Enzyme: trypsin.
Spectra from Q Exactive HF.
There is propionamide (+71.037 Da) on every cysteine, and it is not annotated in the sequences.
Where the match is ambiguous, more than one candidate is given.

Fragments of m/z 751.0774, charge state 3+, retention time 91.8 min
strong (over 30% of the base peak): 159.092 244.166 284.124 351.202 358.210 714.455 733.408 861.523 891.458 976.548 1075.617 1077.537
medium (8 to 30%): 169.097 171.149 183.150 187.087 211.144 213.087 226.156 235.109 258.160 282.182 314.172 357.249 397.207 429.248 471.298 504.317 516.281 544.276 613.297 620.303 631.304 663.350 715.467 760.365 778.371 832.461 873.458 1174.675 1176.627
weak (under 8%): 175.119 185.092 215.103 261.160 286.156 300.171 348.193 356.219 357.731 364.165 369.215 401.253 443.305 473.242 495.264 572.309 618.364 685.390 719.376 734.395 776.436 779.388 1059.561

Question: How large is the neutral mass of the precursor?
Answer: First m/z − 1.00728, then × 3: 2250.210 Da.

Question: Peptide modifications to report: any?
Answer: None.

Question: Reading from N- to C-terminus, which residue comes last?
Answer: Lysine, K.

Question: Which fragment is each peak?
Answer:
244.166 → y2+ +PK
357.249 → y3+ +L
504.317 → y4+ +F
714.455 → y6+ +PL
357.731 → y6++
861.523 → y7+ +F
976.548 → y8+ +D
1075.617 → y9+ +V
1174.675 → y10+ +V
213.087 → b2+ +DP
284.124 → b3+ +A
397.207 → b4+ +L
544.276 → b5+ +F
631.304 → b6+ +S
778.371 → b7+ +F
891.458 → b8+ +L
1077.537 → b9+ +W
226.156 → y2-H2O+
613.297 → b6-H2O+
760.365 → b7-H2O+
873.458 → b8-H2O+
185.092 → a2+
369.215 → a4+
516.281 → a5+
169.097 → int(PA)
183.150 → int(PL-CO)
211.144 → int(PL)
215.103 → int(VD)
235.109 → int(FS)
258.160 → int(WV-CO)
261.160 → int(LF)
282.182 → int(PAL)
286.156 → int(WV)
300.171 → int(LW)
314.172 → int(VVD)
348.193 → int(LFS)
358.210 → int(FPL)
429.248 → int(PALF)
471.298 → int(PLFL)
473.242 → int(DFPL)
663.350 → int(PALFSF)
159.092 → Imm-W

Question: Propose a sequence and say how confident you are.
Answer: DPALFSFLWVVDFPLFLPK
Confidence in the match: 99%

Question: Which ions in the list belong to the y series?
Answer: y2, y3, y4, y6, y7, y8, y9 and y10.